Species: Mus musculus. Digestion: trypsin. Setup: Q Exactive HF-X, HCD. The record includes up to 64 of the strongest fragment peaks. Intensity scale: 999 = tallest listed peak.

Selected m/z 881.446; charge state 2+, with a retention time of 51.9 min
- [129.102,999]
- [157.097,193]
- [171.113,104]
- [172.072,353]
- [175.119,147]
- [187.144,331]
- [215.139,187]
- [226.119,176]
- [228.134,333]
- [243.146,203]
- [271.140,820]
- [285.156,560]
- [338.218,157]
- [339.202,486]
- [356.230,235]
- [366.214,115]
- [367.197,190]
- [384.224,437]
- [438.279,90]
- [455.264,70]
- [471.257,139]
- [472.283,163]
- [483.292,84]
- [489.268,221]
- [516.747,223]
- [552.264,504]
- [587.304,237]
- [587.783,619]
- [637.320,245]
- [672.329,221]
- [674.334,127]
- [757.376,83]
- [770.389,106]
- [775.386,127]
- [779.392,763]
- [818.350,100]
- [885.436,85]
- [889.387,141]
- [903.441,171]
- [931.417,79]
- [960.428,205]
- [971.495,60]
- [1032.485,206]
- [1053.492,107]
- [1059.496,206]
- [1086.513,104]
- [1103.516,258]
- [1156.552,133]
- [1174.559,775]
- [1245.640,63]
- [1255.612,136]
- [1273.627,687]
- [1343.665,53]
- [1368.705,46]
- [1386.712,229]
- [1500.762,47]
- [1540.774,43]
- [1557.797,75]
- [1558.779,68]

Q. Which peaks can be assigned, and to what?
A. 489.27 is y5, 215.14 is b2 +TL, 472.28 is b4 +KE, 587.30 is b5 +D, 674.33 is b6 +S, 775.39 is b7 +T, 903.44 is b8 +Q, 1032.49 is b9 +E, 516.75 is b9++, 1103.52 is b10 +A, 552.26 is b10++, 1174.56 is b11 +A, 587.78 is b11++, 1273.63 is b12 +V, 637.32 is b12++, 1386.71 is b13 +L, 1500.76 is b14 +N, 779.39 is b15++ +G, 471.26 is y5-H2O, 757.38 is b7-H2O, 885.44 is b8-H2O, 1156.55 is b11-H2O, 1255.61 is b12-H2O, 1368.71 is b13-H2O, 770.39 is b15-H2O++, 187.14 is a2, 1245.64 is a12, 129.10 is internal GV-CO, 157.10 is internal GV, 171.11 is internal AV, 172.07 is internal NG, 228.13 is internal LN, 271.14 is internal NGV, 285.16 is internal LNG, 384.22 is internal VLNG

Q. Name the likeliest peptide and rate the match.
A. TLKEDSTQEAAVLNGVS 0.99

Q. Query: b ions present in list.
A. b2, b4, b5, b6, b7, b8, b9, b10, b11, b12, b13, b14 and b15.

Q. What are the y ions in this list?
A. y5.

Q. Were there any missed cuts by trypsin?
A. n = 1; after K3.

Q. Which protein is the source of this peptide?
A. RNA-binding protein FXR1 (Fxr1, Q61584), residues 661 to 677.